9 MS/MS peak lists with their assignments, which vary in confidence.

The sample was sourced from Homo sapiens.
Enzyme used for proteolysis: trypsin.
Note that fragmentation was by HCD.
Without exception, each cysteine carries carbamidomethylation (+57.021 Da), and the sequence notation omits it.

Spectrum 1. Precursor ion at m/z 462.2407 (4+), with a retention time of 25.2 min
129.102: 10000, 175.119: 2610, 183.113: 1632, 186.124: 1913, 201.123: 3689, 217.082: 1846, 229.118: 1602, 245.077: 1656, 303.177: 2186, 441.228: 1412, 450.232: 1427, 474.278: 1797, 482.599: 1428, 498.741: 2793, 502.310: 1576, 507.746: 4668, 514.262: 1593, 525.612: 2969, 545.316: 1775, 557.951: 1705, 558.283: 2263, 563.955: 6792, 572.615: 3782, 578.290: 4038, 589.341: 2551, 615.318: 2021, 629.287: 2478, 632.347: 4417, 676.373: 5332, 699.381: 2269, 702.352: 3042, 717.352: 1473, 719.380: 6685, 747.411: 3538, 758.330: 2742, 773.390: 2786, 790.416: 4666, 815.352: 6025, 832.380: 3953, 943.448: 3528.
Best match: LDELRDEGKASSAK[Carbamyl]QR
Match probability: 0.75
Alternatives: [Carbamyl]-LDELRDEGKASSAKQR 0.25
Ion assignments (best match): {"y1+": 175.119, "y2+": 303.177, "y3+": 474.278, "y4+": 545.316, "y5+": 632.347, "y6+": 719.380, "y7+": 790.416, "y15+++": 578.290, "b2+": 229.118, "b15+++": 557.951, "y5-NH3+": 615.318, "y6-NH3+": 702.352, "y7-NH3+": 773.390, "a2+": 201.123, "internal DELR": 514.262, "b15+++ isotope": 558.283}

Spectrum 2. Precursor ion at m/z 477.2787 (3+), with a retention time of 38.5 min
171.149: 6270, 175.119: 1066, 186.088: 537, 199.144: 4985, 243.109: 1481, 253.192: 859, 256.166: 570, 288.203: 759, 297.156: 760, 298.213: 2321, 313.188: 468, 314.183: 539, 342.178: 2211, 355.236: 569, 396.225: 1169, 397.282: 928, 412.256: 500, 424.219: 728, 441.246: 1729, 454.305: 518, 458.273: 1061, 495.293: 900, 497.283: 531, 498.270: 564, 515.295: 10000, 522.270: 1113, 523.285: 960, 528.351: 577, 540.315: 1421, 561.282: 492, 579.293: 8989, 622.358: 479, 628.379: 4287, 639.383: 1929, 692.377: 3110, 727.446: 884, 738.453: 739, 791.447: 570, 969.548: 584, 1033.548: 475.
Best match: VVVVGGQVIGSM[Oxidation]LR
Match probability: 0.99
Ion assignments: {"y1+": 175.119, "y2+": 288.203, "y4+": 522.270, "y5+": 579.293, "y6+": 692.377, "y7+": 791.447, "y7++": 396.225, "y10+": 1033.548, "b2+": 199.144, "b3+": 298.213, "b4+": 397.282, "b5+": 454.305, "b7+": 639.383, "b8+": 738.453, "y4-CH4SO+": 458.273, "y5-CH4SO+": 515.295, "y5-H2O+": 561.282, "y6-CH4SO+": 628.379, "y7-CH4SO+": 727.446, "y10-CH4SO+": 969.548, "b7-NH3+": 622.358, "a2+": 171.149, "internal GQ": 186.088, "internal GGQ": 243.109, "internal VVG": 256.166, "internal VVGG": 313.188, "internal VGGQ": 342.178, "internal VVVG": 355.236}

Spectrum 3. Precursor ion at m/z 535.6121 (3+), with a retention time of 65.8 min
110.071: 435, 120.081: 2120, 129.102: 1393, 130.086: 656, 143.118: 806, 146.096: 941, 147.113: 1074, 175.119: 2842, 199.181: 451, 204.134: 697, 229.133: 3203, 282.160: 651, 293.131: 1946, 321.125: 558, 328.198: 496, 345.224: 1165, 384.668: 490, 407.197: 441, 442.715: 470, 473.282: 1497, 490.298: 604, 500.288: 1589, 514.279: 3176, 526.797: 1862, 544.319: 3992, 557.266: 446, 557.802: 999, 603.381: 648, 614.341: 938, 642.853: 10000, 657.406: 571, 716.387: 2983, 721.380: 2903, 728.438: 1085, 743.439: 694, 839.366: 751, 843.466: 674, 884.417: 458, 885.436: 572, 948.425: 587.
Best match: [Acetyl]-MFGIDRDAIAQAVR
Match probability: 0.99
Ion assignments: {"y1+": 175.119, "y3+": 345.224, "y4+": 473.282, "y5+": 544.319, "y6+": 657.406, "y7+": 728.438, "y8+": 843.466, "y9++": 500.288, "y10++": 557.802, "y11++": 614.341, "y12++": 642.853, "y13++": 716.387, "b2+": 321.125, "b8+": 948.425, "y3-NH3+": 328.198, "a2+": 293.131, "F immonium": 120.081}

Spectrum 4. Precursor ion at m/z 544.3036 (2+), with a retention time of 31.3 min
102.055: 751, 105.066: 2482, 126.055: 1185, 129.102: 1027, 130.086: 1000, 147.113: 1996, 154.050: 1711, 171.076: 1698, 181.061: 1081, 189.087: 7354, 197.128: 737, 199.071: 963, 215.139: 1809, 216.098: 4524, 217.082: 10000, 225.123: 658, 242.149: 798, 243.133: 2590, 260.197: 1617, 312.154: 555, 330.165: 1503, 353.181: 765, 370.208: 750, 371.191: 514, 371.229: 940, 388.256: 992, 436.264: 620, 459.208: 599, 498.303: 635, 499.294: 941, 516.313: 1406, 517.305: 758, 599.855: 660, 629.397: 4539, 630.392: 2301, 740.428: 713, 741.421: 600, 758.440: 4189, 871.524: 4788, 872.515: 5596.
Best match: SQ[Deamidated]LELQQLK
Match probability: 0.99
Ion assignments: {"y1+": 147.113, "y2+": 260.197, "y3+": 388.256, "y4+": 516.313, "y5+": 629.397, "y6+": 758.440, "y7+": 871.524, "y7++": 436.264, "b2+": 217.082, "b3+": 330.165, "b4+": 459.208, "y1-H2O+": 129.102, "y1-NH3+": 130.086, "y3-NH3+": 371.229, "y4-H2O+": 498.303, "y6-H2O+": 740.428, "b2-H2O+": 199.071, "b3-H2O+": 312.154, "a2+": 189.087, "internal Q[Deamidated]L-CO": 215.139, "internal LQ": 242.149, "internal Q[Deamidated]L": 243.133, "internal ELQ-H2O": 353.181, "internal LQQ": 370.208, "internal ELQ": 371.191, "E immonium": 102.055}

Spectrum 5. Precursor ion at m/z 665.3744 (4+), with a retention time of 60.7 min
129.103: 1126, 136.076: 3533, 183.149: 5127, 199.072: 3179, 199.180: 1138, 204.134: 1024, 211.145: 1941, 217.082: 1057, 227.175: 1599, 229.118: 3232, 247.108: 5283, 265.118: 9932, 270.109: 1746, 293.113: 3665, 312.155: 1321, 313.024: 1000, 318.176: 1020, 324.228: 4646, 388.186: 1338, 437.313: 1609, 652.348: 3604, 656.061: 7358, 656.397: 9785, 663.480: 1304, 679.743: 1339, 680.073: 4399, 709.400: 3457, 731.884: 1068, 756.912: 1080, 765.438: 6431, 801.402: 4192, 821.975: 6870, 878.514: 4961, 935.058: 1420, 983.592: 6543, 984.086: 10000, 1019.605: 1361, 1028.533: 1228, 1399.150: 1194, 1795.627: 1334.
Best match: EYLDTAPILILIFKQVHGFAANGK
Match probability: 0.99
Ion assignments: {"y2+": 204.134, "y3+": 318.176, "y8+": 801.402, "y10+": 1028.533, "y12++": 652.348, "y14++": 765.438, "y15++": 821.975, "y16++": 878.514, "y17++": 935.058, "y18++": 983.592, "y18+++": 656.061, "y19+++": 679.743, "b2+": 293.113, "y1-H2O+": 129.103, "y14-NH3++": 756.912, "b3-H2O+": 388.186, "a2+": 265.118, "internal PI-CO": 183.149, "internal DT-H2O": 199.072, "internal IL-CO": 199.180, "internal PI": 211.145, "internal DT": 217.082, "internal IL": 227.175, "internal LD": 229.118, "internal PIL": 324.228, "internal PILI": 437.313, "internal PILILI": 663.480, "Y immonium": 136.076, "y18+++ isotope": 656.397, "y18++ isotope": 984.086}

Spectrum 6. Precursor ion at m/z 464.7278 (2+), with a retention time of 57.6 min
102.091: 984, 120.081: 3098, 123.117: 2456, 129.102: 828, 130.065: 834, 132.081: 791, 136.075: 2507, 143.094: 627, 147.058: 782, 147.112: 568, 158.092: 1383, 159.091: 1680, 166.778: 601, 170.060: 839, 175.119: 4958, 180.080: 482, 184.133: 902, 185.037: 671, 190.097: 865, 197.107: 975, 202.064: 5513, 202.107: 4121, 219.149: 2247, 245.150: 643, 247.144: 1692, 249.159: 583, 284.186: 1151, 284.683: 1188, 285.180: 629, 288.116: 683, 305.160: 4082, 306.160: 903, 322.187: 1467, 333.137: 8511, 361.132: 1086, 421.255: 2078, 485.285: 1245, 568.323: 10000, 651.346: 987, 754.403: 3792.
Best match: [Carbamyl]-MWFVFR
Match probability: 0.99
Ion assignments: {"y1+": 175.119, "y2+": 322.187, "y3+": 421.255, "y4+": 568.323, "y5+": 754.403, "b2+": 361.132, "y1-NH3+": 158.092, "y2-NH3+": 305.160, "a1+": 147.058, "a2+": 333.137, "internal FV-CO": 219.149, "internal FV": 247.144, "F immonium": 120.081, "W immonium": 159.091}

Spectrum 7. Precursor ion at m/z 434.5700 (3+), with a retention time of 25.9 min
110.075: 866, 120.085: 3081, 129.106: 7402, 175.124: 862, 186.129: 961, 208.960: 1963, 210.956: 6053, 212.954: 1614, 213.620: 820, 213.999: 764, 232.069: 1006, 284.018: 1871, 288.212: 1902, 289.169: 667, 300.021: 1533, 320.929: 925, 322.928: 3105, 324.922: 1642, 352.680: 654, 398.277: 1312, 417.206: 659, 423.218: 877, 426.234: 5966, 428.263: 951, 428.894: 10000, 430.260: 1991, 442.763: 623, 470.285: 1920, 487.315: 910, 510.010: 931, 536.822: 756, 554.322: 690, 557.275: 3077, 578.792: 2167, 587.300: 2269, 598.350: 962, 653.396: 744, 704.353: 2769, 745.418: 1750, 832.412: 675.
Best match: KQNVKFMHNR
Match probability: 0.60
Alternatives: another sequence or form 0.40
Ion assignments: {"y6+": 832.412, "y9++": 587.300, "y9-NH3++": 578.792, "parent-NH3+++": 428.894}

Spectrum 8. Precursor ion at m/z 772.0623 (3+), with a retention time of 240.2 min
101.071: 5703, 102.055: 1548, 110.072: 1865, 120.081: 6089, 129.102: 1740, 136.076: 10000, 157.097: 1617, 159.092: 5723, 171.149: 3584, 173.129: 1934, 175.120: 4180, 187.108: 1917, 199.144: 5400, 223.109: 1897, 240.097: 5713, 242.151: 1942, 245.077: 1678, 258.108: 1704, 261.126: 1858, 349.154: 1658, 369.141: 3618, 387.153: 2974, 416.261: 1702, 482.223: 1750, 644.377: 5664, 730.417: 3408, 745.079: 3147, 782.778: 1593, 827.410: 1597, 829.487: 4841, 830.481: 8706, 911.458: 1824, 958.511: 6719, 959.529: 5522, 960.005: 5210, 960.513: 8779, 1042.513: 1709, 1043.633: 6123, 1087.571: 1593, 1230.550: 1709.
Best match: EQELQQTLQQEQSVLDQLR isolated at M+1
Match probability: 0.90
Ion assignments: {"y1+": 175.120, "y3+": 416.261, "y5+": 644.377, "y7+": 830.481, "y9+": 1087.571, "b2+": 258.108, "b3+": 387.153, "b2-H2O+": 240.097, "b3-H2O+": 369.141, "b4-H2O+": 482.223, "a1+": 102.055, "Q immonium": 101.071}

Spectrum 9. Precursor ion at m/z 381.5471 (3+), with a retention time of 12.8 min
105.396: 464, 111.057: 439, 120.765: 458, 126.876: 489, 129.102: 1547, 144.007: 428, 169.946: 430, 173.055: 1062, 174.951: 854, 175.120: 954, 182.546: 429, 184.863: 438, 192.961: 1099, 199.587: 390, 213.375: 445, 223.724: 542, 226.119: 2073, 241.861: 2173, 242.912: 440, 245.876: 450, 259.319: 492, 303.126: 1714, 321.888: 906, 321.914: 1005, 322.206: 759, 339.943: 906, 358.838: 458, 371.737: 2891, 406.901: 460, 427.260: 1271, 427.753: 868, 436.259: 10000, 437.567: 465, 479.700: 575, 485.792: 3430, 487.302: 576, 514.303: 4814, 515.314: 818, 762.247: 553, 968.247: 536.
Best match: N[Deamidated]GVEVRPSKR
Match probability: 0.99
Ion assignments: {"y1+": 175.120, "y4+": 487.302, "y5++": 322.206, "y6++": 371.737, "y7++": 436.259, "y8++": 485.792, "y9++": 514.303, "b2+": 173.055, "y7-H2O++": 427.260, "y7-NH3++": 427.753}